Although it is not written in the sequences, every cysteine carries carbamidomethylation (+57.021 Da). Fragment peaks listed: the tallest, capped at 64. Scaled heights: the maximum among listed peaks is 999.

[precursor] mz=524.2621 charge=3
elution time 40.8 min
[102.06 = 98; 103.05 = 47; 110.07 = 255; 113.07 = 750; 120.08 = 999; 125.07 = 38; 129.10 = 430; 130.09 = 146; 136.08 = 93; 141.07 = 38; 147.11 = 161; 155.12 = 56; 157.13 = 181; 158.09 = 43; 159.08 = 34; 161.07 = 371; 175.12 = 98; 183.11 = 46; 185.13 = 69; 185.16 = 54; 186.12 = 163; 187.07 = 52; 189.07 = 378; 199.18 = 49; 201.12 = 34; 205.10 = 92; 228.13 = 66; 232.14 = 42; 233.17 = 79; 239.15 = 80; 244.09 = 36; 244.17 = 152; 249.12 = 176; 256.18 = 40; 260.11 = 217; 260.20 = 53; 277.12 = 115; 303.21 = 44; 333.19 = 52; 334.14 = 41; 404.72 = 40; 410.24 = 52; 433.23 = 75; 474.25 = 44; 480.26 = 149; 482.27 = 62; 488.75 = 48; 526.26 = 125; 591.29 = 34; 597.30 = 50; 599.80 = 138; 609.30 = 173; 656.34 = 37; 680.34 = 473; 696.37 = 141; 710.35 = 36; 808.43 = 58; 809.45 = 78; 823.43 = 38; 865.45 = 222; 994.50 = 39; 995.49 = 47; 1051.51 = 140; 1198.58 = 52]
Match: GMALFGEGKAEFTGR
Confidence: secure
Precursor mass error: +2.2 ppm
Bond coverage: 13 of 14
Protein match: Apolipoprotein B-100 (APOB, P04114)
Protein's organism: Homo sapiens
Measured neutral mass: 1569.764 Da
Residues the ladder does not order: G1-M2
Fragment matches: 102.06: imm E, 120.08: imm F, 141.07: internal TG-H2O, 157.13: internal AL-CO, 158.09: y1-NH3, 159.08: internal TG, 161.07: a2, 175.12: y1, 185.13: internal AL, 186.12: internal GK, 187.07: internal GE, 189.07: b2, 205.10: internal FG, 232.14: y2, 244.09: internal GEG, 249.12: internal FT, 260.11: b3, 277.12: internal EF, 333.19: y3, 334.14: internal FGE, 404.72: y7++, 433.23: y8++, 480.26: y4, 488.75: y9-H2O++, 526.26: y10++, 591.29: y5-H2O, 599.80: y11++, 609.30: y5, 656.34: y12++, 680.34: y6, 808.43: y7, 865.45: y8, 994.50: y9, 1051.51: y10, 1198.58: y11

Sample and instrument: The biological material was derived from Homo sapiens. Experimental condition: material: PBMC culture supernatant; treatment: inflammatory stimulation plus dexamethasone; method: Q Exactive LC-MS/MS. The digesting enzyme was trypsin. The method of fragmentation was HCD.